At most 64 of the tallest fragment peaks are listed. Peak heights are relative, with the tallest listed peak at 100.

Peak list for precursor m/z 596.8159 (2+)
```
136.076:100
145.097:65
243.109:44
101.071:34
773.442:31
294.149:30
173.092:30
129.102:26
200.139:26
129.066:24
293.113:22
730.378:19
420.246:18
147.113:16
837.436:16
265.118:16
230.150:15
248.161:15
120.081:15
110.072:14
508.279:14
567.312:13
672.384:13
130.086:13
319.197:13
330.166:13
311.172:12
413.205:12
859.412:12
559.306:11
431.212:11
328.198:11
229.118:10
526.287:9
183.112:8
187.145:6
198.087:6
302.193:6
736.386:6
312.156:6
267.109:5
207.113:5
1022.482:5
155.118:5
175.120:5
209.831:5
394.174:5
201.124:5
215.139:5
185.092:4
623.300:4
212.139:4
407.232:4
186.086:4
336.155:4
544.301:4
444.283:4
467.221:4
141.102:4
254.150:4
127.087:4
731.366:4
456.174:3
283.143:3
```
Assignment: GANITLDTIM[Oxidation]K 0.99
Mods: oxidation on M10; Measured neutral mass: 1191.617 Da; Order not fixed by the main ion series: G1-A2
Ion assignments: a2 101.07, b2 129.07, y1-18 129.10, y1-17 130.09, y1 147.11, y2-64 230.15, b3 243.11, y2 294.15, y5^2 312.16, internal-TLD 330.17, y3 407.23, internal-TLDT 431.21, y4-64 444.28, y4 508.28, y10-18^2 559.31, y5 623.30, y6 736.39, y7-64 773.44, y7 837.44
Further peaks fit a co-eluting peptide: TAYEYFTATK (2+, m/z 597.79): b2 173.09, y2 248.16, y3 319.20, b3 336.16, y4 420.25, y5 567.31, y6 730.38, y8 1022.48

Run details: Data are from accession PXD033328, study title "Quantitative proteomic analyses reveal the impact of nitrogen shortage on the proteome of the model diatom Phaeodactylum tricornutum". Origin (species): Phaeodactylum tricornutum. The sample: strain: Pt1 CCMP2561; material: cells; time: 7 days. Digestion enzyme: trypsin. Acquired on Q Exactive HF with HCD.